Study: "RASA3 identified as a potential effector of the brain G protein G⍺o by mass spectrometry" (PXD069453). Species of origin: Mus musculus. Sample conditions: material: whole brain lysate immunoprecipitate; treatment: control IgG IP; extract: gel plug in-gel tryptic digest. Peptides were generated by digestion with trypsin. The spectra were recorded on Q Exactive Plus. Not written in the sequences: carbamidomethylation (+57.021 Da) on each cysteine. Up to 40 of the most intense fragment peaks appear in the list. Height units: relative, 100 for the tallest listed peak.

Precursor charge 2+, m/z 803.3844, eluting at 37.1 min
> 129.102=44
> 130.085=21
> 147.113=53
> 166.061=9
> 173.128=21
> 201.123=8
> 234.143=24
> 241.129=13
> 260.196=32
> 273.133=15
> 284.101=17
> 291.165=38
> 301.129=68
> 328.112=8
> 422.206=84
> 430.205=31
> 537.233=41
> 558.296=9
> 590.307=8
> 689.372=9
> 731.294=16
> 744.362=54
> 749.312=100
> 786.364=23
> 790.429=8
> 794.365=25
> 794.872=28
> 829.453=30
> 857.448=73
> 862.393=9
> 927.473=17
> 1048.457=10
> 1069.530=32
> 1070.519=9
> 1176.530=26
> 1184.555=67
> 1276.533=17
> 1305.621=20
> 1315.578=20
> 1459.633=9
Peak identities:
147.113: y1 +K
234.143: y2 +S
291.165: y3 +G
422.206: y4 +M
537.233: y5 +D
749.312: y7 +PD
862.393: y8 +I
1048.457: y10 +GE
430.205: b4
558.296: b5 +K
744.362: b7 +GE
857.448: b8 +I
1069.530: b10 +PD
1184.555: b11 +D
1315.578: b12 +M
1459.633: b14 +GS
129.102: y1-18
130.085: y1-17
731.294: y7-18
241.129: b2-17
829.453: a8
794.365: prec-18^2+
794.872: prec-17^2+
328.112: int PDD
Plausible peptides:
#1 TRGDKGEIPDDMGSK (prob. 0.99)
Mods: none
Molecular formula: C64H108N20O26S
Calculated mass: 1604.7464 Da
Precursor mass error: +4.9 ppm
Share of listed intensity explained: 73%
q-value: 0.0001
Neutral mass: 1604.754 Da
Order not shown by the fragments: T1-D4, G6-E7, P9-D10